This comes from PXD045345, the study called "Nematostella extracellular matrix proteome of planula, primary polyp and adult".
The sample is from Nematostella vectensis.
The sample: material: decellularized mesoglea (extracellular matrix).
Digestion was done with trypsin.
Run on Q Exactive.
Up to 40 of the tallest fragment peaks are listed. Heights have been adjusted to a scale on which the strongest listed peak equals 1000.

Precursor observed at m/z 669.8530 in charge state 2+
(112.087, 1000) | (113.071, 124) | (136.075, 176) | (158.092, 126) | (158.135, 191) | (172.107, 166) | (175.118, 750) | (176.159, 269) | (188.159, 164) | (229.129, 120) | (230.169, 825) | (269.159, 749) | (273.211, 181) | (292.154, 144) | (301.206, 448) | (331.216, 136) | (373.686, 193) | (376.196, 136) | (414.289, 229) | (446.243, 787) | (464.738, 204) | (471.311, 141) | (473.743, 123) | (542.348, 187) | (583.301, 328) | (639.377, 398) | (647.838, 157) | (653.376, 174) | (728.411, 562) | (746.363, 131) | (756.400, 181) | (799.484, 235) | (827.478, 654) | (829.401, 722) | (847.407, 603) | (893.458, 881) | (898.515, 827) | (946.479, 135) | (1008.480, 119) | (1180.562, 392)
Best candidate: (tmt)-TDHYTVFAR
ID confidence: very strong
Elemental formula: C58[13C]4H92N15[15N]O17
Calculated mass: 1337.6931 Da
Matched intensity: 55%
Measured neutral mass: 1337.691 Da
Marked peaks:
y(1)	175.118
y(6)	756.400
y(7)	893.458
y(8)	1008.480
b(1)	331.216
b(2)	446.243
b(3)	583.301
b(4)	746.363
b(4)++	373.686
b(5)	847.407
b(6)	946.479
b(6)++	473.743
y(1)-NH3	158.092
y(2)-NH3	229.129
y(3)-NH3	376.196
b(5)-H2O	829.401
b(6)-H2O++	464.738
R-NH3 immonium	112.087
Y immonium	136.075
cleaved tag	230.169